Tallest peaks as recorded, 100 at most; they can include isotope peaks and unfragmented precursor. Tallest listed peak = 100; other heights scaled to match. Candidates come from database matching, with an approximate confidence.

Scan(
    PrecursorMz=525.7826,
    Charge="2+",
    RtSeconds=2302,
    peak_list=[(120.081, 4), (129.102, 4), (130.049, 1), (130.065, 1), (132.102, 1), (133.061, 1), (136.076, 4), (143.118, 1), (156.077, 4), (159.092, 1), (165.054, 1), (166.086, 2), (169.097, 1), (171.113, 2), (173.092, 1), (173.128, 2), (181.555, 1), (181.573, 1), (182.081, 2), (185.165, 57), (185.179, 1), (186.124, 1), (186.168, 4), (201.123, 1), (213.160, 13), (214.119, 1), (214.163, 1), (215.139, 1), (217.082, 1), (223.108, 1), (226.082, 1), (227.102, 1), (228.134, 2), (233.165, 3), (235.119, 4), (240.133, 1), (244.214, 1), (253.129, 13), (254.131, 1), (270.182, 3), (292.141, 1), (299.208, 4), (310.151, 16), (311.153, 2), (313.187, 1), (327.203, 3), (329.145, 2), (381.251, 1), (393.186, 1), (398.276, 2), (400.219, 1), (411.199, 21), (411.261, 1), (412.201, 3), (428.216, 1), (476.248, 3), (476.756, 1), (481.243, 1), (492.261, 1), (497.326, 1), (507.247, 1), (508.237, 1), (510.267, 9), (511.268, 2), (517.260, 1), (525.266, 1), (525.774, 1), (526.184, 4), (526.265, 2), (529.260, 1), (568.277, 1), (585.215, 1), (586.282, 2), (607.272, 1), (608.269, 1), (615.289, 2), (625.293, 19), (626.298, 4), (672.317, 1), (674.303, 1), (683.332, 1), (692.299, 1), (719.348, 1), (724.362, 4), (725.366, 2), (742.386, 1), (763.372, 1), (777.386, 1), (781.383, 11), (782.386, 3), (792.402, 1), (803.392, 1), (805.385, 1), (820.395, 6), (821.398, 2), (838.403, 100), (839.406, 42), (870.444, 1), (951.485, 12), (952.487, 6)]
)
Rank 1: VLGGVDVTGPH - 99%
Chemical formula: C46H75N13O15
Intensity explained: 84%
Bonds covered: 10 of 10
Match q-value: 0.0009
Species: Homo sapiens
Order taken from the database: none
Marked peaks: 143.118: internal LG-CO, 156.077: y1, 171.113: internal LG, 173.128: internal VT-CO, 185.165: a2, 186.168: a2 M+1, 201.123: internal VT, 213.160: b2, 214.119: internal GGV, 214.163: b2 M+1, 228.134: internal LGG, 235.119: y2-H2O, 253.129: y2, 254.131: y2 M+1, 270.182: b3, 292.141: y3-H2O, 299.208: a4, 310.151: y3, 311.153: y3 M+1, 327.203: b4, 329.145: internal GGVD, 393.186: y4-H2O, 411.199: y4, 412.201: y4 M+1, 476.248: y10^2, 492.261: y5-H2O, 510.267: y5, 511.268: y5 M+1, 625.293: y6, 626.298: y6 M+1, 724.362: y7, 725.366: y7 M+1, 763.372: y8-H2O, 781.383: y8, 782.386: y8 M+1, 820.395: y9-H2O, 821.398: y9-H2O M+1, 838.403: y9, 839.406: y9 M+1, 951.485: y10, 952.487: y10 M+1

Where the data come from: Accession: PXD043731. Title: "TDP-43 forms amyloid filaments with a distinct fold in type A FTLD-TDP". The sample is from Homo sapiens. Protease used: chymotrypsin. The fragmentation method was HCD, and the measurements were made on Orbitrap Eclipse.